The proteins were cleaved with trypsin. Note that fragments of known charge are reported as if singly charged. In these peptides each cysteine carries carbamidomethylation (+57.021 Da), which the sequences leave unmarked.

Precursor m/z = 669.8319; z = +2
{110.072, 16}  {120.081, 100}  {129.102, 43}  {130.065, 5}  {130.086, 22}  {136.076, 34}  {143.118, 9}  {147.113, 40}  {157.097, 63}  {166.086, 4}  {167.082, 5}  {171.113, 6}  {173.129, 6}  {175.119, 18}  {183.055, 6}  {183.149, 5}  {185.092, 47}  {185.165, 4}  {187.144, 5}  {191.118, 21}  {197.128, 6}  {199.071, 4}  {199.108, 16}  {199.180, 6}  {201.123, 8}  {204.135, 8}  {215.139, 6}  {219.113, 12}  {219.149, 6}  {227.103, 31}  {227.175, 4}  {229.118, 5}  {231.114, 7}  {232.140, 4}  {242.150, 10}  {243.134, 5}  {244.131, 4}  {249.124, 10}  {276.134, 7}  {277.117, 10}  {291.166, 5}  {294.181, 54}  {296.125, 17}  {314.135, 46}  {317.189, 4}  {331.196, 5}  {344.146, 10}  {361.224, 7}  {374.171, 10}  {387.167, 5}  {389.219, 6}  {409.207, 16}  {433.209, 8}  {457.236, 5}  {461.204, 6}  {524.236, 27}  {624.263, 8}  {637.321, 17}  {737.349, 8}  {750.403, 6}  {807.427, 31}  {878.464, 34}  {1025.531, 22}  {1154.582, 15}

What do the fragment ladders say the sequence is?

In neutral form, the 2+ precursor at m/z 669.8319 has a mass of 1337.649 Da.

y ladder (C-terminus first), start = water + proton (19.018):
y1 147.113: +128.095 = K
y2 294.181: +147.068 = F
y3 409.207: +115.026 = D
y4 524.236: +115.029 = D
y5 637.321: +113.085 = L/I
y6 750.403: +113.082 = L/I
y7 807.427: +57.024 = G
y8 878.464: +71.037 = A
y9 1025.531: +147.067 = F
y10 1154.582: +129.051 = E
The last y ion falls 184.07 short of MH+, which corresponds to a mass that would fit P + S

b series (read from the N-terminus; start 1.007, a proton):
b2 185.092: +184.085 = a mass that would fit P + S
b3 314.135: +129.043 = E
b4 461.204: +147.069 = F

Partial sequence: <184.085>EFAGLLDDFK. I and L are not distinguished.

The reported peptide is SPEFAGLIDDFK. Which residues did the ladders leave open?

- SP: calculated 184.085, observed 184.085
Its calculated mass is 1337.650 Da, and the precursor gives 1337.649.

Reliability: 99%
Marked peaks: 120.081 (imm(F)), 129.102 (y1-H2O), 130.086 (y1-NH3), 143.118 (int GL-CO), 147.113 (y1), 157.097 (a2), 167.082 (b2-H2O), 171.113 (int GL), 185.092 (b2), 191.118 (int FA-CO), 199.108 (int PE-CO), 199.180 (int LI-CO), 201.123 (int ID-CO), 219.113 (int FA), 227.103 (int PE), 227.175 (int LI), 229.118 (int ID), 242.150 (int AGL), 249.124 (int EF-CO), 276.134 (int FAG), 277.117 (int EF), 294.181 (y2), 296.125 (b3-H2O), 314.135 (b3), 344.146 (int IDD), 374.171 (int PEF), 389.219 (int FAGL), 409.207 (y3), 433.209 (a4), 461.204 (b4), 524.236 (y4), 637.321 (y5), 750.403 (y6), 807.427 (y7), 878.464 (y8), 1025.531 (y9), 1154.582 (y10)